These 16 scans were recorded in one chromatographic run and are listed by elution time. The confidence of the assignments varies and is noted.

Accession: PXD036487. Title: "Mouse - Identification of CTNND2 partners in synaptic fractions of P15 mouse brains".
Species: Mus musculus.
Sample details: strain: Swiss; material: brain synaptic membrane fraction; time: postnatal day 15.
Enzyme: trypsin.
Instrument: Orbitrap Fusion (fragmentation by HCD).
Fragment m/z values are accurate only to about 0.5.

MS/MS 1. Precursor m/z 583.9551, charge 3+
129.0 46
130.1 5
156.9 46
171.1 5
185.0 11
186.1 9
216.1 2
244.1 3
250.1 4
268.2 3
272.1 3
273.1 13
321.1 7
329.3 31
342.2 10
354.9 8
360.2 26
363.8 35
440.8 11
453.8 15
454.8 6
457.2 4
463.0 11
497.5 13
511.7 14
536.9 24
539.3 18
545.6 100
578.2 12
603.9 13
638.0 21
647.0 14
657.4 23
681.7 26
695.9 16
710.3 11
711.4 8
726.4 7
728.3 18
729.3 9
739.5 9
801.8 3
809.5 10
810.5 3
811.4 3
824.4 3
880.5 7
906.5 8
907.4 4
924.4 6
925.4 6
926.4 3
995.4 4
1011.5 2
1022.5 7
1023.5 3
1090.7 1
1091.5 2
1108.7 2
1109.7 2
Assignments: no assignments
Ranking: not identified
Measured neutral mass: 1748.843 Da

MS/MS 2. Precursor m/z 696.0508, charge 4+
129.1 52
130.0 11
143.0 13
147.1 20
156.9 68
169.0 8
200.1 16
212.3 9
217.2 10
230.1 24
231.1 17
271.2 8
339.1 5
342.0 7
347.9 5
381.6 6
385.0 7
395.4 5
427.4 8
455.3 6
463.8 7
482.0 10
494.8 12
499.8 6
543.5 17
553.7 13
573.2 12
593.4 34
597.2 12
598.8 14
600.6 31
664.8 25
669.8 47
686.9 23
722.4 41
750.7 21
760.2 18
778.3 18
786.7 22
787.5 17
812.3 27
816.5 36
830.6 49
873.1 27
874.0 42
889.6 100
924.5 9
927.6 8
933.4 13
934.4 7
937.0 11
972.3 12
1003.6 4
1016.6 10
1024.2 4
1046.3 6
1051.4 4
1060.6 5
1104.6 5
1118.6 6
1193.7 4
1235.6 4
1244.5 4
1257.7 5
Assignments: y1-18 at 129.1 | y14^2 at 830.6 | y15^2 at 874.0 | y12^2 at 722.4 | y10^2 or y5 at 600.6 | y11^2 at 664.8 | y1 at 147.1 | b22^3 at 760.2 | b10 at 933.4 | y16^2 at 924.5 | b2 at 169.0 | b10+i at 934.4
Ranking:
- APGSSEDSSDTSSEDEEDAKRPQMPK as its M+1 isotope	good, 90%
Modified residues: none; Monoisotopic mass: 2779.1726 Da; Measured neutral mass: 2780.174 Da (M+1 peak)

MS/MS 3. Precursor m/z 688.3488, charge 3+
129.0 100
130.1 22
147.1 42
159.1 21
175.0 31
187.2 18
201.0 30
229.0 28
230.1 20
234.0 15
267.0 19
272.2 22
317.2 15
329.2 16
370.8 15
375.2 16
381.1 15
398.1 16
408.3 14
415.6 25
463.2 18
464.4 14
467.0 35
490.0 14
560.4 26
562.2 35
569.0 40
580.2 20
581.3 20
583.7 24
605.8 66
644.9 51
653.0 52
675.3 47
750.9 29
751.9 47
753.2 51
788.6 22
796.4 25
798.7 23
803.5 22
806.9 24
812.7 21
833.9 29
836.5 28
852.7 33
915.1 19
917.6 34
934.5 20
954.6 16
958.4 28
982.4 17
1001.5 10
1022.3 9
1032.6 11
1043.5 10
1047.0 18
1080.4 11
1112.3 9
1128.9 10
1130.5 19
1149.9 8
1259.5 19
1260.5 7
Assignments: y1-18 at 129.0 | b6 at 753.2 | y6 at 675.3 | y1 at 147.1 | y14^3 at 569.0 | y8^2 at 467.0 | y5 at 562.2 | y15^2 at 917.6 | y14^2 at 852.7 | a2 at 201.0 | b12^2 at 750.9 | b2 at 229.0 | b16^2 at 958.4 | y7 at 803.5 | b10 at 1259.5 | y4 at 463.2 | y16^2 at 982.4 | y9-18 at 1043.5 | b10+i at 1260.5
Ranking:
- VEEHEETFEEKLVSTKK as its M+1 isotope	firm, 99%
Modified residues: none; Monoisotopic mass: 2061.0266 Da; Measured neutral mass: 2062.025 Da (M+1 peak)

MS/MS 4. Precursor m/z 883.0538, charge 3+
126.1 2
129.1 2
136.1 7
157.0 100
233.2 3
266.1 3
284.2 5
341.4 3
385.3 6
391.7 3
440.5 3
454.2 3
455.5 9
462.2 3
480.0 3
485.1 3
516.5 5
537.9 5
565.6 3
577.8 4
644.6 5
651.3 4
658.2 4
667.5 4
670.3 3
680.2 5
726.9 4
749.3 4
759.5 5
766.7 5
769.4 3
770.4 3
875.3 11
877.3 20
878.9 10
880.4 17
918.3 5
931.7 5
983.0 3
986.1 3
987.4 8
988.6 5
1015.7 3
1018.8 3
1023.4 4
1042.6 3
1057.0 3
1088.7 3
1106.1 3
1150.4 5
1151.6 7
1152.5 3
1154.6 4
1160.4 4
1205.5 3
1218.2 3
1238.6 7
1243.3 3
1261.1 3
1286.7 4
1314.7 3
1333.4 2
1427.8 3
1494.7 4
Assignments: b7 at 880.4 | y15-17^2 or y15-18^2 at 875.3 | y9 at 987.4 | immonium Y at 136.1 | y3 at 385.3 | y10 at 1150.4 | y2 at 284.2 | y9+i at 988.6 | b5 at 651.3 | b17^2 at 1023.4 | b10 at 1205.5 | y2-18 at 266.1 | y1-18 at 129.1
Ranking:
- SEYDRTQPPMQYYNSQGDTTHK as its M+1 isotope	fair, 70%
- SEYDRTQPPMQYYN(+0.98)SQGDTTHK	speculative, 10%
- SEYDRTQPPMQYYNSQ(+0.98)GDTTHK	speculative, 5%
Measured neutral mass: 2646.140 Da (M+1 peak)

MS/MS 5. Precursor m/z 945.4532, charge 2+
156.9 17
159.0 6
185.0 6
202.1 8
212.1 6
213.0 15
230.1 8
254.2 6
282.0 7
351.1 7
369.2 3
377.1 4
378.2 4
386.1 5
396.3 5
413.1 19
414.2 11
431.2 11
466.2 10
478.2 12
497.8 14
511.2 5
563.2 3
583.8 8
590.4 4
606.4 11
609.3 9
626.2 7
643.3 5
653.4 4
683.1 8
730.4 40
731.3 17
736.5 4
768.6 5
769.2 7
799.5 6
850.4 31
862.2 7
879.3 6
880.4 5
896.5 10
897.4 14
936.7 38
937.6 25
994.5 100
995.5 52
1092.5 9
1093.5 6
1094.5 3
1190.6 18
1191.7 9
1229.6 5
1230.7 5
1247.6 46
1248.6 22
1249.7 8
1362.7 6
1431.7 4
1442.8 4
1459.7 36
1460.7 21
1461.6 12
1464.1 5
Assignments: y8 at 994.5 | y8+i at 995.5 | y11 at 1247.6 | y13^2 at 730.4 | precursor-18^2 at 936.7 | y13 at 1459.7 | y11+i at 1248.6 | y13+i at 1460.7 | b4-18 at 413.1 | y10 at 1190.6 | b2-17 at 213.0 | y7 at 897.4 | y8^2 at 497.8 | y4 at 478.2 | y5 at 606.4 | b4 at 431.2 | b9 at 896.5 | y10+i at 1191.7 | b7-17 at 683.1 | a2 at 202.1 | b2 at 230.1 | b6-17 at 626.2 | b2-18 at 212.1 | y12 at 1362.7 | b5-17 at 511.2 | b6 at 643.3 | y11-18 at 1229.6 | y11-18+i at 1230.7 | y3 at 377.1 | y13-17 at 1442.8
Ranking:
- QTSNPN(+0.98)GPVPQYQTTTR	firm, 99%
Modified residues: deamidation on N6; Monoisotopic mass: 1888.8915 Da; Mass error: +0.2 ppm; Measured neutral mass: 1888.892 Da

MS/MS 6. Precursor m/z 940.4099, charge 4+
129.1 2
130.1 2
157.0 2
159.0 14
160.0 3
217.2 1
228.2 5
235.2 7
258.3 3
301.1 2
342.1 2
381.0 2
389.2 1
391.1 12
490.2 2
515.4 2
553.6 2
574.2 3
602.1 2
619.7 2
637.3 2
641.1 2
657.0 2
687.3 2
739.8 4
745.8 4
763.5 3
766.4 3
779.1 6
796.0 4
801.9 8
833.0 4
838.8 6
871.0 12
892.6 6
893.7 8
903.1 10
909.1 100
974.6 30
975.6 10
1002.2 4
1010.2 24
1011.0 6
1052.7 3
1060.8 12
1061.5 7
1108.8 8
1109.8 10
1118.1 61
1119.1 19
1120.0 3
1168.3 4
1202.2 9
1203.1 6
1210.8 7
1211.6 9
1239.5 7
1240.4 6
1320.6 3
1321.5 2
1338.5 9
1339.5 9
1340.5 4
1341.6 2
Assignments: y20^2 at 974.6 | y21^2 or b8 at 1010.2 | immonium W at 159.0 | y22^2 at 1060.8 | b12+i at 1339.5 | b12 at 1338.5 | y24^2 at 1210.8 | b2 at 235.2 | y6 at 574.2 | y2-17 at 258.3 | b4-18 at 490.2 | b5 at 637.3
Ranking:
- HPSWEEEDDGGVWNTAGSQGSTSSHNSASWGQGGKK as its M+1 isotope	good, 85%
Modified residues: none; Monoisotopic mass: 3756.6061 Da; Measured neutral mass: 3757.610 Da (M+1 peak)

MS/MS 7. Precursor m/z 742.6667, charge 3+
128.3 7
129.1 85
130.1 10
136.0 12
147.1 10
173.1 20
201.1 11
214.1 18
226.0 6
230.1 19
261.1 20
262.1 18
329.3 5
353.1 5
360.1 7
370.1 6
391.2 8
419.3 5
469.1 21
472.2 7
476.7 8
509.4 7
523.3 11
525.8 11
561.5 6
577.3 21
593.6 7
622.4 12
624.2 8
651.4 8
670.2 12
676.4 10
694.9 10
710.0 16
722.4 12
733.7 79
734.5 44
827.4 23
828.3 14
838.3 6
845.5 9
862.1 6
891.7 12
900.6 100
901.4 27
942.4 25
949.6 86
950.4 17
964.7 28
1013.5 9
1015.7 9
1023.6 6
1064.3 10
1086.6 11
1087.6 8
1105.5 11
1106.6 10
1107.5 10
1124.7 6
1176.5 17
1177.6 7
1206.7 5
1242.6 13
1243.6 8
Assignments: y15-98^2 or y14^2 at 900.6 | y15^2 at 949.6 | y16-98^2 at 964.7 | y7 at 942.4 | y6 at 827.4 | y4 at 577.3 | a2 at 173.1 | b4^2 at 214.1 | y9 at 1176.5 | y6+i at 828.3 | y5-18 at 722.4 | immonium Y at 136.0 | b2 at 201.1 | b9^2 at 525.8 | y8 at 1105.5 | y17^2 at 1064.3 | b13-98^2 at 694.9 | y16^2 at 1013.5 | b9-98^2 at 476.7 | y3 at 391.2 | y9+i at 1177.6 | y7^2 at 472.2 | b10^2 at 561.5 | b10-98 at 1023.6 | b3 at 329.3 | b8-98^2 at 419.3
Ranking:
- VTKPSRS(+79.97)VDAYDSYWESR	good, 85%
- VTKPS(+79.97)RSVDAYDSYWESR	speculative, 10%
The doubt is over which residue is modified.
Modified residues: phosphorylation on S7; Monoisotopic mass: 2224.9790 Da; Mass error: -0.3 ppm; Measured neutral mass: 2224.978 Da

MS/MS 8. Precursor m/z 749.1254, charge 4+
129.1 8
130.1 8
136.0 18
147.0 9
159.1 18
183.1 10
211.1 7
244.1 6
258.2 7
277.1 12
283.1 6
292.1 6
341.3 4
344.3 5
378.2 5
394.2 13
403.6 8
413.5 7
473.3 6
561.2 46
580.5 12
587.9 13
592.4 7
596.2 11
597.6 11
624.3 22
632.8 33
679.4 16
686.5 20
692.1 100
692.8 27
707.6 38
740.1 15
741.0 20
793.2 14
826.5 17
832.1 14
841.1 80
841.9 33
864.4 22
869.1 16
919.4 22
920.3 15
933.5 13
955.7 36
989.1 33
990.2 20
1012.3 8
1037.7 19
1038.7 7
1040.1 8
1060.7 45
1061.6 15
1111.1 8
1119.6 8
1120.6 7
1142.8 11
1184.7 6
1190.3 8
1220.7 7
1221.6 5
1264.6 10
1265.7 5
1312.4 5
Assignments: y22^3 at 692.1 | y18^2 at 841.1 | y18^3 at 561.2 | y21^2 at 989.1 | b10 or b21^2 at 919.4 | y22^2 at 1037.7 | a2 at 159.1 | y18-18^2 or y26^3 at 832.1 | y24^2 at 1142.8 | b7 at 596.2 | y1 at 147.0 | y25-18^2 at 1190.3 | y1-17 at 130.1 | y1-18 at 129.1 | b13 at 1184.7
Ranking:
- GEGTGPPLPLPPAQPGAEGGGDRGAGDRPSPK as its M+1 isotope	tentative, 50%
Measured neutral mass: 2992.472 Da (M+1 peak)

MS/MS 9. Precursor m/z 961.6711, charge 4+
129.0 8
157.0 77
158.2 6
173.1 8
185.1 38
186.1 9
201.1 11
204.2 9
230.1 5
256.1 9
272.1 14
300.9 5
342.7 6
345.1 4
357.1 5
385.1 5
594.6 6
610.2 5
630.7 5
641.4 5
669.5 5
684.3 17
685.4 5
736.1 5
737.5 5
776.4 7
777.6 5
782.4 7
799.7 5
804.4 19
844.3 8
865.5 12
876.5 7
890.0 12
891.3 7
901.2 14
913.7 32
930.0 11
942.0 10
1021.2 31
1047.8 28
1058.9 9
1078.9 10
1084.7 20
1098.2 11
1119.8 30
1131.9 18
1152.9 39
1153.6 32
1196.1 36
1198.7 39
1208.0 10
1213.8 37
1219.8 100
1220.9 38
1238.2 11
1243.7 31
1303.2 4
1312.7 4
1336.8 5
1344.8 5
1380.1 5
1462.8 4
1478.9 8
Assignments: y35^3 at 1219.8 | a2 at 157.0 | b2 at 185.1 | b35^3 at 1213.8 | y34^3 at 1196.1 | y33^3 or b11-17 at 1153.6 | y20^2 at 1021.2 | y36^3 at 1243.7 | y32^3 at 1119.8 | y30^3 at 1047.8 | b7-17 at 684.3 | b17^2 at 901.2 | b32^3 at 1098.2 | y21^2 at 1078.9 | b3 at 256.1 | y2 at 204.2 | y28^2 at 1478.9 | b7-17+i at 685.4 | a4 at 357.1 | b4 at 385.1 | y26^2 at 1336.8
Ranking:
- LAAETSQGQHM(+15.99)GTDELDGLLCGETNGKDTESSGCWGK as its M+2 isotope	good, 85%
Modified residues: oxidation on M11; Monoisotopic mass: 3840.6513 Da; Measured neutral mass: 3842.655 Da (M+2 peak)

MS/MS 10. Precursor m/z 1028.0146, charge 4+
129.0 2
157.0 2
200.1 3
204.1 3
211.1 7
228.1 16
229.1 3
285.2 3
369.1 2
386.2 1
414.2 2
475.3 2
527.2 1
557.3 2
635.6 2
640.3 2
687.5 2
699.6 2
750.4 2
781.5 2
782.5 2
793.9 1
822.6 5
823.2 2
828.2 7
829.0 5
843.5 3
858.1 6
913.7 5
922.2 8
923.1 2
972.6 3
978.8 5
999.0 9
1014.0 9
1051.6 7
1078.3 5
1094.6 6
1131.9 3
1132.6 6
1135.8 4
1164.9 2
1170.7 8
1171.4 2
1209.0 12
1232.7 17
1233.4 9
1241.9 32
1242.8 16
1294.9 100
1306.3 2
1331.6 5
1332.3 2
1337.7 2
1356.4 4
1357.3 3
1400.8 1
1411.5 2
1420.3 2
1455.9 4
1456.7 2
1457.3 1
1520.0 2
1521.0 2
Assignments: y24^2 at 1241.9 | y35^3 or y24-18^2 at 1232.7 | b2 at 228.1 | y34^3 at 1209.0 | b23^2 at 1233.4 | y20^2 at 1014.0 | y18^2 at 922.2 | a11 or y33^3 at 1170.7 | b2-17 at 211.1 | y17^2 at 858.1 | y19^2 at 978.8 | y21^2 at 1078.3 | y26^2 at 1356.4 | y28^2 at 1455.9 | y22^2 at 1135.8 | y2 at 204.1 | y8 at 843.5 | b3 at 285.2 | a2 at 200.1 | y9 at 972.6 | b4 at 414.2 | y29^2 at 1520.0
Ranking:
- VQGEADDLEIKAQTQPDDQAIQAGSTQGLQEGVLVRDGK as its M+1 isotope	good, 85%
Modified residues: none; Monoisotopic mass: 4107.0356 Da; Measured neutral mass: 4108.029 Da (M+1 peak)

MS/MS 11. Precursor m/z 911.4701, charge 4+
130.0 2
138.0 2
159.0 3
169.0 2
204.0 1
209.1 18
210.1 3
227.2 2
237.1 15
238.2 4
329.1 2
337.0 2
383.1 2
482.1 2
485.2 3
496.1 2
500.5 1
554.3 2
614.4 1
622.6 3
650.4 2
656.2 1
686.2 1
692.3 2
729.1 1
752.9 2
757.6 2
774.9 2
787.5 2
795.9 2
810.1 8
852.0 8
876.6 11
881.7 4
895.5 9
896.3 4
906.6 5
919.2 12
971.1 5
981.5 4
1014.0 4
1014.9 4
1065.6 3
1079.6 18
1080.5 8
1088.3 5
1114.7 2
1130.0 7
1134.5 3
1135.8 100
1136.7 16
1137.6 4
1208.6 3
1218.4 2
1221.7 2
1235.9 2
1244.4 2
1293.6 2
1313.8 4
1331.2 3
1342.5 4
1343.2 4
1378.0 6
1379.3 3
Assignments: a2 at 209.1 | y31^3 at 1079.6 | b2 at 237.1 | y27^3 or b27^3 at 919.2 | y25^3 at 876.6 | y26^3 at 895.5 | y18^2 at 971.1 | y29^3 at 1014.0 | y25^2 at 1313.8 | y26^2 at 1342.5 | immonium W at 159.0 | b7 at 787.5 | y22^3 at 795.9
Ranking:
- HVPAPVWVAGPSGEEADEGVSDLTVVRRPATEGVR as its M+3 isotope	firm, 99%
Modified residues: none; Monoisotopic mass: 3638.8441 Da; Measured neutral mass: 3641.851 Da (M+3 peak)

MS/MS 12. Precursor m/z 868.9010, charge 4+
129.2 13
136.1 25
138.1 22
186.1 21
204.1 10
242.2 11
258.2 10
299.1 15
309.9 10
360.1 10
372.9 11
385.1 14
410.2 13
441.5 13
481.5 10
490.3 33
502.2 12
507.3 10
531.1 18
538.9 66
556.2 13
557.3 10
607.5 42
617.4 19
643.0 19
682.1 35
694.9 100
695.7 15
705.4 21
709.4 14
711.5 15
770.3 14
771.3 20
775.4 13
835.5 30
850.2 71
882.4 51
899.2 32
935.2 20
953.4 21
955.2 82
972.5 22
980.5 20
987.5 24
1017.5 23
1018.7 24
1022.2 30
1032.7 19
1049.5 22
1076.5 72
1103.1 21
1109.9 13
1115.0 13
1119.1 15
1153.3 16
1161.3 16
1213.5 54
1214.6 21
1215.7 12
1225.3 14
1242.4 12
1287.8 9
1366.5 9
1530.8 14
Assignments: y10 at 1213.5 | b8-17 at 882.4 | y10^2 at 607.5 | y19^3 at 682.1 | b8 at 899.2 | y19^2 at 1022.2 | immonium Y at 136.1 | y8 at 1017.5 | y10+i at 1214.6 | b2 at 186.1 | y14^2 at 771.3 | y11^2 at 643.0 | b3 at 299.1 | b4-17 at 410.2 | y21^2 at 1115.0
Ranking:
- QGLQMDILKSEGEPCGDEGAEAPVEGDIHYQR as its M+1 isotope	good, 90%
Modified residues: none; Monoisotopic mass: 3470.5718 Da; Measured neutral mass: 3471.575 Da (M+1 peak)

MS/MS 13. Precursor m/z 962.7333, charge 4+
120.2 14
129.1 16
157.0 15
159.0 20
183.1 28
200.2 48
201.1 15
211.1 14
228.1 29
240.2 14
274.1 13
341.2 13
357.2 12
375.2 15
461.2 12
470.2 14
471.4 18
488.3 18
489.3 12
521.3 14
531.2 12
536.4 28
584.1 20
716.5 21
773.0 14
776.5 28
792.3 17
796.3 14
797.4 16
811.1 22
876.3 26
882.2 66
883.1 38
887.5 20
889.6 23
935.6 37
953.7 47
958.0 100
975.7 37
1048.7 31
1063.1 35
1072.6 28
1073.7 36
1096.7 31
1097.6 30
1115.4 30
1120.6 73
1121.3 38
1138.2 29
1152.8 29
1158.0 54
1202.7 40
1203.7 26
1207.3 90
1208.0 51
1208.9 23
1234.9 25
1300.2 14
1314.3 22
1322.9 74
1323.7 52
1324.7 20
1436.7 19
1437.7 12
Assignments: precursor-18^4 at 958.0 | y31^3 at 1207.3 | y23^2 at 1322.9 | y29^3 at 1120.6 | y23^3 at 882.2 | y30^3 at 1158.0 | b20^2 at 1208.0 | a2 at 200.2 | b10 at 1202.7 | y27^3 at 1063.1 | y28^3 at 1096.7 | b2 at 228.1 | y20^2 at 1152.8 | y10^2 or b9-18^2 at 536.4 | b9-17 at 1072.6 | b10+i at 1203.7 | y13^2 at 716.5 | immonium W at 159.0 | y25^2 at 1436.7 | b4 at 488.3 | y1-18 at 129.1 | b3 at 375.2 | b4-18 at 470.2 | b2-17 or y4^2 at 211.1 | immonium F at 120.2 | y5 at 521.3 | y14^2 at 773.0 | b3-18 at 357.2 | a5 at 531.2
Ranking:
- QVFLATWKDIPNENELQFQIKECHLNADTVSSK as its M+2 isotope	tentative, 60%
- QVFLATWKDIPNENELQFQIKECHLN(+0.98)ADTVSSK as its M+1 isotope	speculative, 10%
- QVFLATWKDIPN(+0.98)ENELQFQIKECHLNADTVSSK as its M+1 isotope	speculative, 10%
- QVFLATWKDIPNEN(+0.98)ELQFQIKECHLNADTVSSK as its M+1 isotope	speculative, 10%
The extra dalton could be deamidation or an isotope peak.
Measured neutral mass: 3846.904 Da (M+2 peak)

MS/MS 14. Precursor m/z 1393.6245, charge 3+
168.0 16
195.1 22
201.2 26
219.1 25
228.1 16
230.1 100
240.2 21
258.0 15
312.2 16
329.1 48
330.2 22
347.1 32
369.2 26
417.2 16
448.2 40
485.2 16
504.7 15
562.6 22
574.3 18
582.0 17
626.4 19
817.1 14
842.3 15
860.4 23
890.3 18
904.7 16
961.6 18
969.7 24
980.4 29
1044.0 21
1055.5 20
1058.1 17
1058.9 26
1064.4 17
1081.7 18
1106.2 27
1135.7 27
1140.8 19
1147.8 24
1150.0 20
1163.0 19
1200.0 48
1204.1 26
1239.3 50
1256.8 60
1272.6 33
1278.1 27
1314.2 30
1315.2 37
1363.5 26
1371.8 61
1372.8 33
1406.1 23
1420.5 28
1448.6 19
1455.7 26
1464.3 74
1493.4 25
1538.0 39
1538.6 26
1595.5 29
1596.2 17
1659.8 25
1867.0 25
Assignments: b27^2 at 1464.3 | b25^2 at 1371.8 | b23^2 at 1256.8 | b22^2 at 1200.0 | y4 at 448.2 | b28^2 at 1538.0 | y3 at 347.1 | b24^2 at 1314.2 | b29^2 at 1595.5 | b21^2 at 1135.7 | y2-18 at 201.2 | y2 at 219.1 | b10^2 at 574.3
Ranking:
- EERPAQSDSFSGFSSSDSVLRELDDGQFDQEEGVTQVT	good, 90%
Modified residues: none; Monoisotopic mass: 4177.8472 Da; Mass error: +1.1 ppm; Measured neutral mass: 4177.852 Da

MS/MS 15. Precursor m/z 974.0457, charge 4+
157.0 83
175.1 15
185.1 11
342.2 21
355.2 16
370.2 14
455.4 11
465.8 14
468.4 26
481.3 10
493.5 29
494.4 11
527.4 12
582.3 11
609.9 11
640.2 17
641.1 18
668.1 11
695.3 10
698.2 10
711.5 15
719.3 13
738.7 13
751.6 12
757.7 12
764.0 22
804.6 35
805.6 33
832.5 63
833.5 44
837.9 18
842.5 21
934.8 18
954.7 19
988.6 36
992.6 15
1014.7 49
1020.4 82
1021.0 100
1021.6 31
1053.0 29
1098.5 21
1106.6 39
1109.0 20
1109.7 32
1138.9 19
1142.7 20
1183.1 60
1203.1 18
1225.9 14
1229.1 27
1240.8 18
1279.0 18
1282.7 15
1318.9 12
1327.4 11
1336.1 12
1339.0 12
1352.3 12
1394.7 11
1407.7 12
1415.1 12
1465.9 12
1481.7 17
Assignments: y29^3 at 1021.0 | y1-18 at 157.0 | b8 at 832.5 | y22^2 at 1183.1 | y21^2 at 1109.7 | b4 at 468.4 | b15^2 at 764.0 | y3-17 at 342.2 | b16^2 at 837.9 | y28^2 or b28-18^2 at 1481.7 | y6 at 640.2 | y7 at 711.5 | y1 at 175.1 | y12 at 1225.9 | b7 at 719.3 | y14^2 at 738.7 | y13 at 1339.0 | b3^2 at 185.1
Ranking:
- LRVVPPGIPPGTQTLFLQDN(+0.98)SIAHLEQGSLAPLAALR as its M+2 isotope	tentative, 40%
- LRVVPPGIPPGTQTLFLQ(+0.98)DNSIAHLEQGSLAPLAALR as its M+2 isotope	speculative, 35%
- LRVVPPGIPPGTQTLFLQDNSIAHLEQGSLAPLAALR as its M+3 isotope	speculative, 10%
- LRVVPPGIPPGTQ(+0.98)TLFLQDNSIAHLEQGSLAPLAALR as its M+2 isotope	speculative, 5%
The extra dalton could be deamidation or an isotope peak.
Measured neutral mass: 3892.154 Da (M+2 peak)

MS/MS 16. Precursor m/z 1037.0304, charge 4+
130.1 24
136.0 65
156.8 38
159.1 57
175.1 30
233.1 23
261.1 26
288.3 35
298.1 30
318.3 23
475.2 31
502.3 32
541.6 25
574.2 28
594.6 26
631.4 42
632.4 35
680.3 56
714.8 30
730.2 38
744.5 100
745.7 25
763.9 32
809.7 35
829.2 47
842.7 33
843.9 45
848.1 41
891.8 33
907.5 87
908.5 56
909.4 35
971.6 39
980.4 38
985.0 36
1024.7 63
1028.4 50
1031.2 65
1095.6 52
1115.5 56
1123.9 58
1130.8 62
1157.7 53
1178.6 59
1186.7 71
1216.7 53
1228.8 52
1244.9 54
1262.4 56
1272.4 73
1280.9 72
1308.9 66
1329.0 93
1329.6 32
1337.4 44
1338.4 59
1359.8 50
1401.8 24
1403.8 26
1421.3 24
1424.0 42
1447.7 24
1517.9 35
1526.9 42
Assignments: y6 at 744.5 | y7 at 907.5 | b23^2 at 1280.9 | b21^2 at 1186.7 | y10 at 1308.9 | b18^2 at 1031.2 | immonium Y at 136.0 | immonium W at 159.1 | y7+i at 908.5 | b10 at 1157.7 | b24^2 at 1337.4 | y5 at 631.4 | y2 at 288.3 | y4 at 502.3 | b4 at 475.2 | y1 at 175.1 | b5 at 574.2 | y6+i at 745.7 | y24-18^2 at 1421.3
Ranking:
- VFNNVLLQQTQHLDSHGEPTITSLYTNWYLETLLR as its M+1 isotope	speculative, 30%
- VFNNVLLQ(+0.98)QTQHLDSHGEPTITSLYTNWYLETLLR	speculative, 15%
- VFNNVLLQQ(+0.98)TQHLDSHGEPTITSLYTNWYLETLLR	speculative, 15%
- VFNNVLLQQTQ(+0.98)HLDSHGEPTITSLYTNWYLETLLR	speculative, 15%
Measured neutral mass: 4144.092 Da (M+1 peak)